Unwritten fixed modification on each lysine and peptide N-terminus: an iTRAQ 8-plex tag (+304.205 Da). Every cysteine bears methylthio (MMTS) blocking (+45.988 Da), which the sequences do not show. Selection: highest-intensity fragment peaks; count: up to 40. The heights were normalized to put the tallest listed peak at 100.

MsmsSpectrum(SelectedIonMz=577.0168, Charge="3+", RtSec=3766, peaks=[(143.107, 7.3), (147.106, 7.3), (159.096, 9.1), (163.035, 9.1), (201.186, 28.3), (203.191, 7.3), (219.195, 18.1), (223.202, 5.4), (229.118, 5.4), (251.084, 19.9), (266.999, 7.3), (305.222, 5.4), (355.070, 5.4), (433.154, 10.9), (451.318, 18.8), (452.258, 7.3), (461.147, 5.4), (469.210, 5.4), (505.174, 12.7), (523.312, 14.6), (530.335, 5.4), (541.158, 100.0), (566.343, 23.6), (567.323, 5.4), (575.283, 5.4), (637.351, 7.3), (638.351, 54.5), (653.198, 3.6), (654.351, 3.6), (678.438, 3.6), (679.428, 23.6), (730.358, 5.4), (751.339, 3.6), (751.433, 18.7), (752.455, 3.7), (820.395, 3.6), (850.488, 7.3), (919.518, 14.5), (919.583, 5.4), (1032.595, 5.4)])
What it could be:
  FADIVSILDK, 0.99
Modified residues: only the fixed ones
Molecular formula: C66[13C]14H133N17[15N]2O22
Monoisotopic mass: 1728.0283 Da
Precursor mass error: +0.2 ppm
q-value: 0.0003
Protein: Ephrin type-A receptor 2 (EPHA2, P29317)
Organism: Homo sapiens
Order taken from the database: F1-A2, S6-I7
Fragment matches: y1 +K = 451.318, y2 +D = 566.343, y3 +L = 679.428, b2 +FA = 523.312, b3 +D = 638.351, b4 +I = 751.433, b5 +V = 850.488, b6-H2O = 919.518, b7-H2O = 1032.595

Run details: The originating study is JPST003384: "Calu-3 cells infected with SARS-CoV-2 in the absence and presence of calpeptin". Species sampled: Homo sapiens. Sample details: strain: Calu-3; material: cells. Protease: trypsin. Spectra from TripleTOF 5600.